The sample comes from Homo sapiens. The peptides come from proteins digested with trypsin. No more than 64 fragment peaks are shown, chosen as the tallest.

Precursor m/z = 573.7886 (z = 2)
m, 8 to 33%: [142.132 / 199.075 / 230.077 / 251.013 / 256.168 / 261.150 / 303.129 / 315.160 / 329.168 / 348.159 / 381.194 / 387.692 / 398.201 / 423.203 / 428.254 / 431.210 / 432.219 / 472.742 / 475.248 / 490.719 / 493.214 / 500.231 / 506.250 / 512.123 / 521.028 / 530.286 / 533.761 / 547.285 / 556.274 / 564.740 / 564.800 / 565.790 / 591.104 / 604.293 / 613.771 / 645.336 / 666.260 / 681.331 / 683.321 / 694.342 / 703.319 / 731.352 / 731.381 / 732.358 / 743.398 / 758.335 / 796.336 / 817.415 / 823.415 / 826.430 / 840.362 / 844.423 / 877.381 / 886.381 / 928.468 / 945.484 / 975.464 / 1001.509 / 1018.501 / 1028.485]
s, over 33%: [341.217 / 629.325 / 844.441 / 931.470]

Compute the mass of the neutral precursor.
1145.563 Da [(m/z − 1.00728) × 2].

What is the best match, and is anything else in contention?
(cam)-ASSLSESSPPK
Posterior probability: 85%

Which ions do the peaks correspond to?
b3 at 303.129, y3 at 341.217, b4-H2O at 398.201, y7 at 731.352, y8-H2O at 826.430, y8 at 844.441, y9 at 931.470, y10 at 1018.501

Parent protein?
LIM domain and actin-binding protein 1 (LIMA1, Q9UHB6), residues 367 to 377.

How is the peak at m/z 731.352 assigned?
m/z 731.352: y7, the last 7 residues (SESSPPK), charge 1+.

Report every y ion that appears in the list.
y3, y7, y8, y9 and y10.

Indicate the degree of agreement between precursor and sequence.
Against the calculated m/z of 573.7855, the error is +5.4 ppm.